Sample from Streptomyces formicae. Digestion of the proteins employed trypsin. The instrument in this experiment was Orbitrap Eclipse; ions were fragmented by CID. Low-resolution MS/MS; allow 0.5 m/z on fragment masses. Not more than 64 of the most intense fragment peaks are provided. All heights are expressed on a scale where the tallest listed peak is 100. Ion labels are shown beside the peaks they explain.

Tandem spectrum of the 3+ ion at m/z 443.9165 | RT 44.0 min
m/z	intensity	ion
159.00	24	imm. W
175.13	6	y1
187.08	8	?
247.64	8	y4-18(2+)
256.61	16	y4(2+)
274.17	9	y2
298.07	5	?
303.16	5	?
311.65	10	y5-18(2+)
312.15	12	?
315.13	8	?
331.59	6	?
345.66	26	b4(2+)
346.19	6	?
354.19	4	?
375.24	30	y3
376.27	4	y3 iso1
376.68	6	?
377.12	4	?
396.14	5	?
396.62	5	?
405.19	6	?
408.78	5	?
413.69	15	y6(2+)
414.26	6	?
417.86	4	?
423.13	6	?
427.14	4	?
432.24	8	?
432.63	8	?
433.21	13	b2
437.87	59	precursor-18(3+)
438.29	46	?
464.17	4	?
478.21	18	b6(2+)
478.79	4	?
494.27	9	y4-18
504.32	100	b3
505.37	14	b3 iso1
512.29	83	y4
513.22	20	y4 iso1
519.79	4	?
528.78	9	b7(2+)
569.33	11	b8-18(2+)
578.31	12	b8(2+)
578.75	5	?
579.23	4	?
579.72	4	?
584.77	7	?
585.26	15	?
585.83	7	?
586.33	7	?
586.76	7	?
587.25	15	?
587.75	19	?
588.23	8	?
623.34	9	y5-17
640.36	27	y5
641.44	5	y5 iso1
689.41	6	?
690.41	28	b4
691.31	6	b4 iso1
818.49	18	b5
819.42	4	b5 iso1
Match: [TMTpro]-GAAWQHTVR [99%]
Molecular formula: C53[13C]7H93N17[15N]2O15 | Monoisotopic mass: 1328.7274 Da | Precursor mass error: +0.2 ppm | Intensity explained: 68% | Protein match: Xylulose kinase (xylB, A0A291Q227) | Position in protein: 397-405 | Order taken from the database: G1-A2